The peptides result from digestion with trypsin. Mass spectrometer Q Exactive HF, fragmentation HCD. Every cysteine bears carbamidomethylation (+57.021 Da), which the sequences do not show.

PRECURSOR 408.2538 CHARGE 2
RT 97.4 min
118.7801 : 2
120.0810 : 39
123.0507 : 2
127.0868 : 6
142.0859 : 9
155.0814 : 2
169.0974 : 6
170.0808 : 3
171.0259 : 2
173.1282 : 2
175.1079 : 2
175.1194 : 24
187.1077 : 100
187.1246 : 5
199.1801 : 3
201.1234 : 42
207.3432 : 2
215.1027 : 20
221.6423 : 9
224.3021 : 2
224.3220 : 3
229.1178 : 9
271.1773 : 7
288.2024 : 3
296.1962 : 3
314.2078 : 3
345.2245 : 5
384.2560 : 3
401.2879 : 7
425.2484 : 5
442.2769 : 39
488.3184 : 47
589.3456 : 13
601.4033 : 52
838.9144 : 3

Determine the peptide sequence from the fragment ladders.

The precursor's neutral mass is 814.493 Da, given m/z 408.2538 and charge 2+.

y series read C-terminus first; origin at water plus a proton (19.018):
y1 175.1194: +156.1016 = R
y2 288.2024: +113.0830 = L/I
y3 401.2879: +113.0855 = L/I
y4 488.3184: +87.0305 = S
y5 601.4033: +113.0849 = L/I
From the last y ion to the whole peptide (MH+): 214.10 = a gap (could be D + V, in either order)

Sequence with mass gaps: (214.10 Da)LSLLR. L is written for L/I.

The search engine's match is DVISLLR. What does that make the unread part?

214.10 Da is DV, whose residues add up to 214.095.
Calculated mass 814.491 Da; observed 814.493 Da.

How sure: 0.98
Peak annotations:
IS-CO internal	173.1282
y1	175.1194
a2	187.1077
IS internal	201.1234
b2	215.1027
y2-NH3	271.1773
y2	288.2024
ISL-H2O internal	296.1962
ISL internal	314.2078
y3-NH3	384.2560
y3	401.2879
y4	488.3184
y5	601.4033